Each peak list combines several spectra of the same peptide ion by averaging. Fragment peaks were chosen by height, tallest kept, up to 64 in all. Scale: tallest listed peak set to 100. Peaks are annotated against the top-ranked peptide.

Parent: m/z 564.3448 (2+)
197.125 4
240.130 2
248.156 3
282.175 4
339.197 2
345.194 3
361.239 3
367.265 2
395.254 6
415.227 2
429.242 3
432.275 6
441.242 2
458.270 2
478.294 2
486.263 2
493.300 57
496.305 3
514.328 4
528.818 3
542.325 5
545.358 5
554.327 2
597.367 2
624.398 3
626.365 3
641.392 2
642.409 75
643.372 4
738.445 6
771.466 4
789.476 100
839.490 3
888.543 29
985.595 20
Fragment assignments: y2 248.156, y3 361.239, y4 432.275, y5 545.358, y6 642.409, y7 789.476, y8 888.543, y9 985.595, y9^2 493.300, y10^2 528.818, b3 240.130, b4 339.197, b5 486.263, y6-H2O 624.398, y7-H2O 771.466, a5 458.270, internal PV 197.125, internal PLA 282.175, internal PLAL 395.254, internal APVF 415.227, internal FPLA 429.242, internal PVFP 441.242, internal PLALT 496.305, internal PVFPL 554.327
Leading candidate: AAPVFPLALTK
P(correct): 0.99
Theoretical neutral mass: 1126.6750 Da
Intensity explained: 90%
Bonds covered: 9 of 10
Stretches of unproven order: T10-K11

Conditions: The sample analysed here came from Zea mays. Dissociation method: CID.